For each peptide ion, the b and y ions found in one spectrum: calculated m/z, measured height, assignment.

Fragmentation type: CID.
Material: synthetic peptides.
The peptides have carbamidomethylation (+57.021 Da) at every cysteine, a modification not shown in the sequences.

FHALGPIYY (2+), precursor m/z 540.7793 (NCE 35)
[182.08, 0.23] y1,[235.13, 0.01] b4^2+,[285.13, 0.02] b2,[312.17, 0.01] b6^2+,[345.14, 0.78] y2,
[356.17, 0.04] b3,[368.71, 0.01] b7^2+,[450.24, 0.80] b8^2+,[458.23, 0.01] y3,[467.25, 0.01] y8^2+,
[469.26, 0.09] b4,[526.28, 0.05] b5,[555.28, 0.03] y4,[612.30, 0.09] y5,[623.33, 0.02] b6,
[725.39, 0.02] y6,[736.41, 1.00] b7,[796.42, 0.01] y7,[899.48, 0.76] b8,[933.48, 0.01] y8

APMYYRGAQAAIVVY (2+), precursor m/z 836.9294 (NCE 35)
[281.15, 0.02] y2,[300.14, 0.01] b3,[380.22, 0.02] y3,[463.20, 0.01] b4,[493.30, 0.01] y4,
[519.74, 0.02] b9^2+,[524.30, 0.03] y10^2+,[555.26, 0.10] b10^2+,[564.34, 0.01] y5,[590.78, 0.19] b11^2+,
[605.83, 0.01] y11^2+,[626.26, 0.01] b5,[635.38, 0.01] y6,[647.32, 0.56] b12^2+,[696.86, 1.00] b13^2+,
[746.39, 0.54] b14^2+,[763.43, 0.01] y7,[782.37, 0.03] b6,[801.41, 0.02] y14^2+,[839.39, 0.01] b7,
[891.49, 0.01] y9,[910.42, 0.02] b8,[1038.48, 0.06] b9,[1047.59, 0.01] y10,[1109.52, 0.05] b10,
[1180.56, 0.09] b11,[1210.66, 0.01] y11,[1293.64, 0.16] b12,[1373.72, 0.01] y12,[1392.71, 0.08] b13,
[1491.78, 0.01] b14,[1504.76, 0.01] y13

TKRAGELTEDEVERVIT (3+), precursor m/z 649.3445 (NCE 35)
[229.15, 0.01] b4^2+,[230.15, 0.01] b2,[233.15, 0.02] y2,[309.18, 0.01] y5^2+,[322.18, 0.01] b6^2+,
[332.22, 0.01] y3,[358.72, 0.01] y6^2+,[378.72, 0.01] b7^2+,[386.25, 0.01] b3,[423.24, 0.01] y7^2+,
[429.25, 0.02] b8^2+,[457.29, 0.01] b4,[480.75, 0.01] y8^2+,[488.32, 0.03] y4,[493.77, 0.06] b9^2+,
[514.31, 0.01] b5,[545.27, 0.01] y9^2+,[551.28, 0.12] b10^2+,[595.80, 0.01] y10^2+,[615.80, 0.10] b11^2+,
[617.36, 0.09] y5,[643.35, 0.01] b6,[652.34, 0.01] y11^2+,[665.34, 0.05] b12^2+,[716.43, 0.06] y6,
[729.86, 0.03] b13^2+,[745.37, 0.01] y13^2+,[756.44, 0.02] b7,[780.89, 0.01] y14^2+,[807.91, 0.09] b14^2+,
[845.47, 0.04] y7,[857.44, 1.00] b15^2+,[857.48, 1.00] b8,[913.98, 0.44] b16^2+,[922.99, 0.01] y16^2+,
[960.50, 0.04] y8,[986.53, 0.01] b9,[1089.54, 0.01] y9,[1101.55, 0.01] b10,[1190.59, 0.01] y10,
[1230.60, 0.01] b11,[1303.67, 0.01] y11,[1329.66, 0.01] b12,[1458.71, 0.01] b13,[1560.78, 0.01] y14

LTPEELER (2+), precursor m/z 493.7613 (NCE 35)
[175.12, 0.01] y1,[215.14, 0.10] b2,[304.16, 0.01] y2,[312.19, 0.01] b3,[386.70, 1.00] y6^2+,
[417.25, 0.01] y3,[437.22, 0.01] y7^2+,[441.23, 0.01] b4,[546.29, 0.01] y4,[570.28, 0.01] b5,
[675.33, 0.01] y5,[683.36, 0.01] b6,[772.38, 0.31] y6,[812.40, 0.01] b7,[873.43, 0.01] y7

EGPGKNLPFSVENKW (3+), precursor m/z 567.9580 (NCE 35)
[167.10, 0.01] y2^2+,[187.07, 0.04] b2,[205.10, 0.08] y1,[235.12, 0.01] b5^2+,[284.12, 0.01] b3,
[288.64, 0.01] y4^2+,[292.15, 0.01] b6^2+,[333.19, 0.07] y2,[341.15, 0.01] b4,[348.69, 0.02] b7^2+,
[447.24, 0.40] y3,[455.23, 0.02] y7^2+,[469.24, 0.02] b5,[563.80, 0.01] b11^2+,[576.28, 1.00] y4,
[583.28, 0.01] b6,[617.32, 0.04] y10^2+,[628.32, 0.18] b12^2+,[675.35, 0.58] y5,[681.36, 0.09] y11^2+,
[685.34, 0.05] b13^2+,[696.37, 0.20] b7,[709.88, 0.04] y12^2+,[749.39, 0.35] b14^2+,[758.40, 0.11] y13^2+,
[762.38, 0.84] y6,[786.91, 0.05] y14^2+,[793.42, 0.01] b8,[909.45, 0.23] y7,[940.49, 0.09] b9,
[1006.50, 0.09] y8,[1027.52, 0.03] b10,[1119.58, 0.01] y9,[1126.59, 0.01] b11,[1233.63, 0.01] y10,
[1255.63, 0.01] b12,[1369.67, 0.01] b13

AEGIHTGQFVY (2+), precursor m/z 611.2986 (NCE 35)
[182.08, 0.05] y1,[201.09, 0.01] b2,[258.11, 0.02] b3,[281.15, 0.06] y2,[371.19, 0.02] b4,
[397.69, 0.01] b8^2+,[428.22, 0.03] y3,[471.23, 0.14] b9^2+,[508.25, 0.04] b5,[520.76, 1.00] b10^2+,
[556.28, 0.01] y4,[575.78, 0.01] y10^2+,[666.32, 0.01] b7,[714.35, 0.03] y6,[794.38, 0.08] b8,
[851.40, 0.04] y7,[941.45, 0.20] b9,[964.49, 0.01] y8,[1021.51, 0.05] y9,[1040.52, 0.23] b10

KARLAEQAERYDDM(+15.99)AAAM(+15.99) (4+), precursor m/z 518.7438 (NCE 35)
[166.05, 0.85] y1,[200.14, 0.01] b2,[237.09, 0.84] y2,[266.49, 0.01] b7^3+,[270.68, 0.01] b5^2+,
[290.17, 0.01] b8^3+,[308.13, 0.12] y3,[333.19, 0.01] b9^3+,[335.21, 0.02] b6^2+,[356.24, 0.01] b3,
[379.16, 0.04] y4,[399.24, 0.01] b7^2+,[434.75, 0.02] b8^2+,[469.32, 0.01] b4,[477.92, 0.45] b12^3+,
[526.20, 0.02] y5,[538.21, 0.02] y9^2+,[540.36, 0.01] b5,[565.27, 0.95] b14^3+,[577.33, 0.01] b10^2+,
[624.95, 0.02] y16^3+,[636.31, 0.12] b17^3+,[638.25, 0.15] y11^2+,[641.23, 0.03] y6,[648.62, 0.06] y17^3+,
[669.40, 0.01] b6,[702.28, 0.02] y12^2+,[716.37, 0.04] b12^2+,[756.25, 0.01] y7,[773.88, 0.04] b13^2+,
[797.46, 0.01] b7,[847.40, 0.23] b14^2+,[882.92, 1.00] b15^2+,[918.44, 0.94] b16^2+,[919.32, 0.33] y8

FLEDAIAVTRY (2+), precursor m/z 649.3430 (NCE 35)
[182.08, 0.01] y1,[261.16, 0.08] b2,[305.17, 0.01] y5^2+,[338.18, 0.11] y2,[390.20, 0.05] b3,
[397.23, 0.01] y7^2+,[439.23, 0.36] y3,[454.75, 0.01] y8^2+,[505.23, 0.07] b4,[538.30, 0.29] y4,
[558.81, 1.00] b10^2+,[576.27, 0.16] b5,[609.34, 0.58] y5,[689.35, 0.27] b6,[722.42, 0.24] y6,
[760.39, 0.18] b7,[793.46, 0.07] y7,[859.46, 0.21] b8,[908.48, 0.10] y8,[960.50, 0.07] b9,
[1037.53, 0.19] y9,[1116.60, 0.15] b10,[1150.61, 0.01] y10

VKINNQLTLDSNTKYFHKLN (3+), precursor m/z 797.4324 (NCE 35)
[228.15, 0.01] b4^2+,[228.17, 0.01] b2,[246.14, 0.01] y2,[256.15, 0.01] y4^2+,[285.17, 0.01] b5^2+,
[329.69, 0.01] y5^2+,[341.25, 0.05] b3,[349.20, 0.01] b6^2+,[374.24, 0.06] y3,[411.22, 0.01] y6^2+,
[455.30, 0.02] b4,[456.27, 0.01] b8^2+,[475.27, 0.01] y7^2+,[511.30, 0.06] y4,[525.79, 0.01] y8^2+,
[569.34, 0.03] b5,[570.32, 0.01] b10^2+,[582.81, 0.01] y9^2+,[626.33, 0.29] y10^2+,[658.37, 0.06] y5,
[670.86, 0.01] b12^2+,[683.84, 0.04] y11^2+,[697.40, 0.04] b6,[721.39, 0.06] b13^2+,[740.38, 0.05] y12^2+,
[810.48, 0.04] b7,[821.43, 0.09] y6,[847.45, 0.11] y14^2+,[866.97, 0.07] b15^2+,[911.48, 0.09] y15^2+,
[911.53, 0.09] b8,[940.50, 0.09] b16^2+,[949.53, 0.05] y7,[1009.03, 0.19] b17^2+,[1024.61, 0.04] b9,
[1025.52, 0.42] y17^2+,[1050.57, 0.03] y8,[1073.08, 0.56] b18^2+,[1082.06, 1.00] y18^2+,[1129.62, 0.12] b19^2+,
[1139.64, 0.19] b10,[1146.11, 0.01] y19^2+,[1164.62, 0.01] y9,[1226.67, 0.01] b11,[1251.65, 0.03] y10,
[1340.72, 0.02] b12,[1366.68, 0.02] y11,[1441.76, 0.02] b13,[1479.76, 0.01] y12,[1569.86, 0.01] b14,
[1580.81, 0.01] y13,[1693.89, 0.01] y14,[1821.95, 0.01] y15,[1879.99, 0.01] b16

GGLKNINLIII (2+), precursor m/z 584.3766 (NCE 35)
[228.13, 0.01] b3,[245.19, 0.14] y2,[292.18, 0.01] b6^2+,[349.20, 0.01] b7^2+,[356.23, 0.01] b4,
[358.27, 0.02] y3,[405.75, 0.03] b8^2+,[462.29, 0.46] b9^2+,[470.27, 0.01] b5,[470.81, 0.04] y8^2+,
[471.35, 0.04] y4,[518.83, 1.00] b10^2+,[527.36, 0.02] y9^2+,[555.87, 0.02] y10^2+,[697.40, 0.01] b7,
[698.48, 0.01] y6,[810.48, 0.09] b8,[812.52, 0.01] y7,[923.57, 0.38] b9,[940.62, 0.01] y8,
[1036.65, 0.02] b10,[1053.70, 0.01] y9,[1110.72, 0.01] y10

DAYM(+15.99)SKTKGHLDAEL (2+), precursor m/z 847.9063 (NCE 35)
[261.14, 0.01] y2,[332.18, 0.02] y3,[350.13, 0.07] b3,[407.18, 0.01] b7^2+,[447.21, 0.02] y4,
[471.22, 0.03] b8^2+,[492.26, 0.03] y9^2+,[497.17, 0.08] b4,[499.73, 0.03] b9^2+,[556.31, 0.06] y10^2+,
[560.29, 0.05] y5,[568.26, 0.04] b10^2+,[584.20, 0.10] b5,[624.81, 0.18] b11^2+,[673.34, 0.15] y12^2+,
[682.32, 0.41] b12^2+,[697.35, 0.09] y6,[712.30, 0.06] b6,[717.84, 0.55] b13^2+,[754.37, 0.23] y7,
[754.87, 0.23] y13^2+,[782.36, 1.00] b14^2+,[790.39, 0.48] y14^2+,[813.34, 0.15] b7,[882.47, 0.09] y8,
[941.44, 0.11] b8,[983.52, 0.17] y9,[998.46, 0.02] b9,[1111.61, 0.03] y10,[1135.52, 0.11] b10,
[1198.64, 0.10] y11,[1248.60, 0.06] b11,[1345.68, 0.02] y12,[1363.63, 0.02] b12,[1434.67, 0.02] b13